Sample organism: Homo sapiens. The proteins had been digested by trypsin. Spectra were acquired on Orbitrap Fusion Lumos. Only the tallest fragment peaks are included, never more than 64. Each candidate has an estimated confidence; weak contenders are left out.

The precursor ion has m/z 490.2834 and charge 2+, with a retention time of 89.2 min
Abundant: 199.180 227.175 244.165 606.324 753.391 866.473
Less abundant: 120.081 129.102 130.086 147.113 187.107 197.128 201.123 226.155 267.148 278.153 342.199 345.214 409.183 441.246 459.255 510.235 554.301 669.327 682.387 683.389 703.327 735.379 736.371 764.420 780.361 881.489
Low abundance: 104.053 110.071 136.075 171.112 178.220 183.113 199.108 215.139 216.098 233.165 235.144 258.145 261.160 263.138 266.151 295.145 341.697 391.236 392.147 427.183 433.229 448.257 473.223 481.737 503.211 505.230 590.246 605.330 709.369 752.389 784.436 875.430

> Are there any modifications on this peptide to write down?
No modifications to list.

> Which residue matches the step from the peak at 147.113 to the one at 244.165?
Between the peaks lies a gap of 97.052, matching proline (P), for which the residue mass is 97.053.

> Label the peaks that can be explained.
y1 +K = 147.113, y2 +P = 244.165, y3 +T = 345.214, y4 +N = 459.255, y5 +F = 606.324, y6 +F = 753.391, y7 +L = 866.473, b2 +IL = 227.175, y1-H2O = 129.102, y1-NH3 = 130.086, y2-H2O = 226.155, y4-H2O = 441.246, y6-H2O = 735.379, y6-NH3 = 736.371, a2 = 199.180, int TP-CO = 171.112, int TP = 199.108, int NT = 216.098, int LF-CO = 233.165, int LF = 261.160, int FF-CO = 267.148, int FF = 295.145, int FFN = 409.183, int FFNT = 510.235, F immonium = 120.081

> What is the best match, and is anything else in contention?
ILFFNTPK
Estimated probability: 0.99

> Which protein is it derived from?
26S proteasome non-ATPase regulatory subunit 8 (PSMD8, P48556), residues 290 to 297.

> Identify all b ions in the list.
b2.

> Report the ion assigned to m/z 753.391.
It is y6 at m/z 753.391: the last 6 residues (FFNTPK), charge 1+.

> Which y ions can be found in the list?
y1, y2, y3, y4, y5, y6 and y7.